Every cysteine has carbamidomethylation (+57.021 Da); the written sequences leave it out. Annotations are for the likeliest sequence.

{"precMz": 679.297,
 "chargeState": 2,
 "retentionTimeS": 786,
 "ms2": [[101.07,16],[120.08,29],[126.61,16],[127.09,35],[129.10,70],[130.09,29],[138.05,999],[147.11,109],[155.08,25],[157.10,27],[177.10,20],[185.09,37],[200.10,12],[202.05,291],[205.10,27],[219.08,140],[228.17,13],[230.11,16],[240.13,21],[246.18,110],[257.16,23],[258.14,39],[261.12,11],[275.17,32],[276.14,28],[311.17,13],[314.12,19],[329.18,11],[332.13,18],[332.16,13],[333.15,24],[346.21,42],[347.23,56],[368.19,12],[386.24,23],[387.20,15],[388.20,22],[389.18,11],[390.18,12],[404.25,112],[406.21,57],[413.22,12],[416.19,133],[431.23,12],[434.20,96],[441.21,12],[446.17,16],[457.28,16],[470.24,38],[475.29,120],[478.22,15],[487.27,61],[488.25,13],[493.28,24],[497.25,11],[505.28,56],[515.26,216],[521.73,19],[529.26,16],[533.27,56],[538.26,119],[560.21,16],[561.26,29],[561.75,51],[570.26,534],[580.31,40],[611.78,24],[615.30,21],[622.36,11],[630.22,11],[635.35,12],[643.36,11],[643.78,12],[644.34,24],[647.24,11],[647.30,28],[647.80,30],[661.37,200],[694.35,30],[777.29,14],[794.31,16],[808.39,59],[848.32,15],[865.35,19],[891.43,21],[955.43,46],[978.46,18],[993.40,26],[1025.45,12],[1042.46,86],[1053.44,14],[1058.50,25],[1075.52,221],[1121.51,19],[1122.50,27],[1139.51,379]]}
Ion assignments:
ion	m/z
y1	147.11
y2	275.17
y3	346.21
y4	493.28
y5	580.31
y6	694.35
y7	808.39
y8	955.43
y8^2	478.22
y9	1042.46
y9^2	521.73
y10	1139.51
y10^2	570.26
y11^2	643.78
b2	219.08
y1-H2O	129.10
y1-NH3	130.09
y2-H2O	257.16
y2-NH3	258.14
y3-NH3	329.18
y8-CH4SO	891.43
y9-CH4SO	978.46
y10-CH4SO	1075.52
y10-H2O	1121.51
y10-NH3	1122.50
y10-CH4SO^2	538.26
y10-H2O^2	561.26
y10-NH3^2	561.75
y11-CH4SO^2	611.78
b2-CH4SO	155.08
precursor-CH4SO^2	647.30
internal-M[+15.9949]PS-H2O	314.12
internal-M[+15.9949]PS	332.13
internal-SFAQ	434.20
internal-PSM[+15.9949]N	446.17
internal-PSM[+15.9949]NN	560.21
internal-PSM[+15.9949]NNS	647.24
Imm-Q	101.07
Imm-F	120.08
precursor-CH4SO^2 iso1	647.80
ID: AM[+15.9949]PSM[+15.9949]NNSFAQK (very strong, 99%)
Formula: C55H88N16O20S2; Calculated monoisotopic mass: 1356.5802 Da; Share of listed intensity explained: 44%; Backbone bonds with an ion: 11 of 11; Taxon: Streptomyces albidoflavus

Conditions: Protein digestion was performed with trypsin. Instrument and fragmentation method: Orbitrap Exploris 480, HCD.